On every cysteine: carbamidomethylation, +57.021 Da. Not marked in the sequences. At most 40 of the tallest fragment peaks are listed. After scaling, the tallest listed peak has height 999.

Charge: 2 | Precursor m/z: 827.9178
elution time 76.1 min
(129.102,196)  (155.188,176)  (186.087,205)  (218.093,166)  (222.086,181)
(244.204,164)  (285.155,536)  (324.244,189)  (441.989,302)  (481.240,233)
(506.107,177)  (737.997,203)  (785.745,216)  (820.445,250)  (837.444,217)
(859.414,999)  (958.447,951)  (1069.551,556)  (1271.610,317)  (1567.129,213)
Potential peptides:
1. QGVVDSPLPGIDTDNK [0.90]
Calculated monoisotopic mass: 1653.8210 Da
Mass error: +0.0 ppm
Share of listed intensity explained: 47%
Bond coverage: 5 of 15
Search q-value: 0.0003
Protein match: Crystallin beta-gamma domain containing 1a (crybg1a, A0A671W128)
Position in protein: 1853-1868
Species: Sparus aurata
Measured neutral mass: 1653.821 Da
Order taken from the database: Q1-G2, D5-S6, P7-L8, P9-K16
Peak labels: 129.10 is y1-H2O | 186.09 is b2 | 285.16 is b3 | 481.24 is b5-H2O | 859.41 is y8 | 1069.55 is y10 | 1271.61 is y12

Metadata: Biological source: Sparus aurata. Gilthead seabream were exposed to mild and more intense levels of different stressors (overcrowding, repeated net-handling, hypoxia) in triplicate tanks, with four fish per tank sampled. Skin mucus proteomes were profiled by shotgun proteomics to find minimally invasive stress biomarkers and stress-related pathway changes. Digest: trypsin. Analysis was carried out on Q Exactive.